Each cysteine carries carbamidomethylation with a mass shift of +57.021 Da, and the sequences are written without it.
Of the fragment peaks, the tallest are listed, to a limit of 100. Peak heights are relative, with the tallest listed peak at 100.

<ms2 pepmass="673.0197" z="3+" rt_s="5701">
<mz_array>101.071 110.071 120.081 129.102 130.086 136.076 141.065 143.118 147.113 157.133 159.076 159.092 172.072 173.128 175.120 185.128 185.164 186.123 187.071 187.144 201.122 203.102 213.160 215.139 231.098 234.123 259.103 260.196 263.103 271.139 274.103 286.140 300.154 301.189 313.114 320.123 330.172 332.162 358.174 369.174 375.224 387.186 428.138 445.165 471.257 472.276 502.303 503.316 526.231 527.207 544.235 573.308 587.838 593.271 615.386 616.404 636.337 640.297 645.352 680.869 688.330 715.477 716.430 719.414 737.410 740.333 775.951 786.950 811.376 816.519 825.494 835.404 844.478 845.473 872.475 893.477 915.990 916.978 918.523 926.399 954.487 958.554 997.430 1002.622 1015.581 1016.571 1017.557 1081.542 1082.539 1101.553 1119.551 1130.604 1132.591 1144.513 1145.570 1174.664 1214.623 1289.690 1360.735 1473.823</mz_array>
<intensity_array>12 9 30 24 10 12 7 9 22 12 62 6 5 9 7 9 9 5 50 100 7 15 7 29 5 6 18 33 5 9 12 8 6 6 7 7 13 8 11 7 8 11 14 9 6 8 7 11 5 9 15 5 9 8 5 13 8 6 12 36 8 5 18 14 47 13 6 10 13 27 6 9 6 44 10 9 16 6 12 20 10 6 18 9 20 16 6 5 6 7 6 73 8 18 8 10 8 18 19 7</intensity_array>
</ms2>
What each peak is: {"159.08": "a2", "187.07": "b2", "737.41": "y14^2+", "680.87": "y13^2+", "260.20": "y2", "816.52": "y7", "129.10": "y1-H2O", "147.11": "y1", "1360.74": "y13", "259.10": "int SGN", "1289.69": "y12", "997.43": "b11-H2O", "915.99": "y18^2+", "544.24": "b6", "428.14": "b5-NH3", "616.40": "y5", "645.35": "y12^2+", "274.10": "b3", "358.17": "int SGNV", "503.32": "y4", "786.95": "y15^2+", "130.09": "y1-NH3", "1174.66": "y11", "872.48": "y17^2+", "271.14": "int GNV", "1002.62": "y9", "527.21": "b6-NH3", "445.17": "b5", "587.84": "y11^2+", "375.22": "y3", "636.34": "y12-H2O^2+", "313.11": "b4-H2O", "1473.82": "y14", "640.30": "b7-NH3", "300.15": "int LAD", "715.48": "y6", "526.23": "b6-H2O"}
Assignment: DASGNVLADGDSVTVIKDLK
Conf.: 0.99
Other contenders: nothing close
Modified residues: none; Molecular formula: C85H145N23O33; Calculated mass: 2016.0375 Da; Error: -0.1 ppm; Bond coverage: 15 of 19; Measured neutral mass: 2016.037 Da
Likely interfering peptide: TIDGIETLANGIK, charge 2, m/z 672.87; its peaks: b2 215.14, b4 387.19, y6 615.39, y7 716.43, y8 845.47, y9 958.55, y10 1015.58, y11 1130.60

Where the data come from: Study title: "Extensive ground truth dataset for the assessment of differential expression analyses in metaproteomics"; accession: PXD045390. Protease for the digest: trypsin. Precursors were fragmented using HCD; instrument: Orbitrap Exploris 480.